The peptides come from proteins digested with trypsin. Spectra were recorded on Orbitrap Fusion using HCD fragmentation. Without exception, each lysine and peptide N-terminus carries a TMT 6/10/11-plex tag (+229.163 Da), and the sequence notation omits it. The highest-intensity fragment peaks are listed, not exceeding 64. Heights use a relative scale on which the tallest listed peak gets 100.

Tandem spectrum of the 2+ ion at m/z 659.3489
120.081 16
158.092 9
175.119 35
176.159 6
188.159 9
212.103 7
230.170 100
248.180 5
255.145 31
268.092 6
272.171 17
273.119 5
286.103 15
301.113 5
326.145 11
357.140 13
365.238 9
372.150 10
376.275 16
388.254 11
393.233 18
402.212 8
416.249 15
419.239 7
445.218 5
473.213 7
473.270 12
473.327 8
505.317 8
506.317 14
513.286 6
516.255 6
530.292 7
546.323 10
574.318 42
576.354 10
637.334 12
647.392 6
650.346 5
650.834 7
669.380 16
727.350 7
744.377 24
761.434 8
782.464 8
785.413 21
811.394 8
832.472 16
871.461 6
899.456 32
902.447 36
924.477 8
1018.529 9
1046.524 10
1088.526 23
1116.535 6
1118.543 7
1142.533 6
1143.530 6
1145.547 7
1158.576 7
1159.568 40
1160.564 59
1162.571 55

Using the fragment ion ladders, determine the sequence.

A precursor at m/z 659.3489 with charge 2+ means a neutral mass of 1316.683 Da.

Series: y; read from: C-terminus; start: water plus a proton (19.018):
y1 175.119: +156.101 = R
y2 272.171: +97.052 = P
y3 419.239: +147.068 = F
y 744.377: +325.138 = an unresolved gap
y 902.447: +158.070 = possibly A + S, or G + T (order not shown)
Step from the last y ion to MH+: 415.24 = W with the terminal +229.16

Reading from the N-terminal end, the b series starts at a proton (1.007):
b1 416.249: +415.242 = W with the terminal +229.16
b2 473.270: +57.021 = G
b3 574.318: +101.048 = T
b5 785.413: +211.095 = possibly N + P (order not shown)
b6 899.456: +114.043 = N
b7 1046.524: +147.068 = F
What is left from the last b ion to MH+ less water: 253.16 = possibly P + R (order not shown)

So far the sequence reads WGT{211.095}NFPR, with masses in place of the unread parts.

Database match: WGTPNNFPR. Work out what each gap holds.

211.095 = PN (calculated 211.096)
Calculated mass 1316.683 Da; observed 1316.683 Da.

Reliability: confident, 99%
Identified fragments: 175.119 (y1+) | 272.171 (y2+) | 419.239 (y3+) | 744.377 (y6+) | 902.447 (y8+) | 416.249 (b1+) | 473.270 (b2+) | 574.318 (b3+) | 785.413 (b5+) | 899.456 (b6+) | 1046.524 (b7+) | 158.092 (y1-NH3+) | 255.145 (y2-NH3+) | 402.212 (y3-NH3+) | 516.255 (y4-NH3+) | 727.350 (y6-NH3+) | 388.254 (a1+) | 546.323 (a3+) | 871.461 (a6+) | 1018.529 (a7+) | 650.346 (precursor-H2O++) | 650.834 (precursor-NH3++) | 326.145 (int PNN) | 473.213 (int PNNF) | 120.081 (Imm-F) | 230.170 (whole tag)
Apparently also in the isolation window: YIYLSGTDR (2+, m/z 658.85): 506.317 (b2+) | 669.380 (b3+) | 782.464 (b4+) | 811.394 (y7+) | 924.477 (y8+)